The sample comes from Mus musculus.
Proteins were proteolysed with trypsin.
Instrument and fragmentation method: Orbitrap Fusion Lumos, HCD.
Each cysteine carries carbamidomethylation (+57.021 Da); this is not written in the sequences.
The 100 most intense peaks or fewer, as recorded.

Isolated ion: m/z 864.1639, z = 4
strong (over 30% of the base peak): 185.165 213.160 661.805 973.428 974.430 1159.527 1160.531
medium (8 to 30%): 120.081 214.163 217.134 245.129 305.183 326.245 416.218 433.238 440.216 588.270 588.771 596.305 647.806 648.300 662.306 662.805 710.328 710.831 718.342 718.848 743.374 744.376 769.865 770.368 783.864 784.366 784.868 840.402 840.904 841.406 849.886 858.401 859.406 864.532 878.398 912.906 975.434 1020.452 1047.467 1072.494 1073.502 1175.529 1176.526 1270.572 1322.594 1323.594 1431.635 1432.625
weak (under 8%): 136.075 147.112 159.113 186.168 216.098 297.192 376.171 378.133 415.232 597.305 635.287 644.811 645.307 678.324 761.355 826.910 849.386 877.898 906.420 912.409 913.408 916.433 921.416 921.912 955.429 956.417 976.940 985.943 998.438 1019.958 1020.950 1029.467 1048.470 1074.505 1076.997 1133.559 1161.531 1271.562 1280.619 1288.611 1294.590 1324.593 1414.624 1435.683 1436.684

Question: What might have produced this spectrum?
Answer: LVLPGGIDTHTHMQFPFMGSQSVDDFYQGTK
Estimated confidence: confident, 99%

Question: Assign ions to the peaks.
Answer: 120.081 -> F immonium, 136.075 -> Y immonium, 147.112 -> y1, 185.165 -> a2, 186.168 -> a2 M+1, 213.160 -> b2, 214.163 -> b2 M+1, 216.098 -> internal-SQ, 217.134 -> internal-FP-CO, 245.129 -> internal-FP, 305.183 -> y3, 326.245 -> b3, 376.171 -> internal-HTH, 378.133 -> internal-DDF, 415.232 -> y4-H2O, 416.218 -> y4-NH3, 433.238 -> y4, 440.216 -> internal-PGGID, 596.305 -> y5, 597.305 -> y5 M+1, 635.287 -> y11-H2O²⁺, 743.374 -> y6, 744.376 -> y6 M+1, 840.402 -> y7-H2O, 841.406 -> y7-H2O M+1, 858.401 -> y7, 859.406 -> y7 M+1, 955.429 -> y8-H2O, 956.417 -> y8-NH3, 973.428 -> y8, 974.430 -> y8 M+1, 975.434 -> y8 M+2, 1072.494 -> y9, 1073.502 -> y9 M+1, 1074.505 -> y9 M+2, 1159.527 -> y10, 1160.531 -> y10 M+1, 1161.531 -> y10 M+2, 1175.529 -> y20²⁺, 1270.572 -> y11-NH3, 1294.590 -> y22²⁺, 1414.624 -> y13-NH3, 1431.635 -> y13

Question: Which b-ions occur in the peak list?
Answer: b2 and b3.

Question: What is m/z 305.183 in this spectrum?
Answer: m/z 305.183, ion y3, the last 3 residues (GTK), charge 1+.